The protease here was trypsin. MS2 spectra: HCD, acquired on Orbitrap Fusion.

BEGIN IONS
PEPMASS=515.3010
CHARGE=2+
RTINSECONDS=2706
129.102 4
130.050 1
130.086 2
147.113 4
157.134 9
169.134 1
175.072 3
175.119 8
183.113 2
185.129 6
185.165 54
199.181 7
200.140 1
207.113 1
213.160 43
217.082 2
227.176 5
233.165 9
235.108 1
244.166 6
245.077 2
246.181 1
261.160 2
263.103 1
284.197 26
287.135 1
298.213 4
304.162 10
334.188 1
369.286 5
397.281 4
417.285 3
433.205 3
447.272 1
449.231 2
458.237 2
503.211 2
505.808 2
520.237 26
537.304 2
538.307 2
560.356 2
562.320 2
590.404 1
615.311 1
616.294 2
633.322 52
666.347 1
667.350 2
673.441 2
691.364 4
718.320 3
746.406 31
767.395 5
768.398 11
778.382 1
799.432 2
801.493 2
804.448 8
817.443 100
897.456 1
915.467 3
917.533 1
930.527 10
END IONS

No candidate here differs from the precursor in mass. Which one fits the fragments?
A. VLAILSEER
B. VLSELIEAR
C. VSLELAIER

The answer is A. Matched fragment ions of the b and y series: 11 for A, 4 for B and 3 for C.

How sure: confident
Labelled peaks:
- y1 +R, 175.119
- y2 +E, 304.162
- y3 +E, 433.205
- y4 +S, 520.237
- y5 +L, 633.322
- y6 +I, 746.406
- y7 +A, 817.443
- y8 +L, 930.527
- b2 +VL, 213.160
- b3 +A, 284.197
- b4 +I, 397.281
- y2-NH3, 287.135
- y4-NH3, 503.211
- y5-H2O, 615.311
- y5-NH3, 616.294
- y7-H2O, 799.432
- a2, 185.165
- a4, 369.286
- internal LA-CO, 157.134
- internal LA, 185.129
- internal IL-CO, 199.181
- internal SE, 217.082
- internal IL, 227.176
- internal LAI, 298.213